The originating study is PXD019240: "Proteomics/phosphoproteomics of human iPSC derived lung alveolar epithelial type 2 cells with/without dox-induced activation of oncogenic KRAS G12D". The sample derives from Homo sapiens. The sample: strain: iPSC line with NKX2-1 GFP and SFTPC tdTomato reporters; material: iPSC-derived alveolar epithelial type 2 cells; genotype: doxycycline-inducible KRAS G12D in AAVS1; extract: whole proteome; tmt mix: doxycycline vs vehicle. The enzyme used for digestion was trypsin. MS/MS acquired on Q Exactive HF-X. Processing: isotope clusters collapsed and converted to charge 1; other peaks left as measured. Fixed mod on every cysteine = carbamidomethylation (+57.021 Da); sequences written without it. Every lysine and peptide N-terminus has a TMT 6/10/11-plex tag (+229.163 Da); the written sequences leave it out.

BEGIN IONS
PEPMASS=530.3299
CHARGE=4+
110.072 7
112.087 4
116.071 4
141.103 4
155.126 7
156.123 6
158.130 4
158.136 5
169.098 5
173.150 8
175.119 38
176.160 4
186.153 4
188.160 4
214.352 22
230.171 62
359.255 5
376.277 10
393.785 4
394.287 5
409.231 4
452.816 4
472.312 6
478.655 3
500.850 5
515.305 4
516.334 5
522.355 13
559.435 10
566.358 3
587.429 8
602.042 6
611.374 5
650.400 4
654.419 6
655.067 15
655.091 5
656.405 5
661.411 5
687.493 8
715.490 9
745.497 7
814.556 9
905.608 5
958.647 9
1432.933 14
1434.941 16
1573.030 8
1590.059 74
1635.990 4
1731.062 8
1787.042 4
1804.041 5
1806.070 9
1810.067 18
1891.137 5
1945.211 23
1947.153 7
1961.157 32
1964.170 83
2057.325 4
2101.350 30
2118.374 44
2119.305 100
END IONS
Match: KQVQTSQKNTLR
Reliability: probable
Chemical formula: C83[13C]12H167N24[15N]3O26
Theoretical neutral mass: 2117.2889 Da
Precursor mass error: +0.7 ppm
Matched intensity: 17%
Backbone bonds with an ion: 4 of 11
Source protein: Desmoplakin (DSP, P15924)
Position in protein: 2451-2462
Measured neutral mass: 2117.290 Da
Stretches of unproven order: Q4-L11
Fragment ions: 112.09 -> immonium R-NH3, 175.12 -> y1, 230.17 -> tag ion, 559.44 -> a1, 587.43 -> b1, 687.49 -> a2, 715.49 -> b2, 814.56 -> b3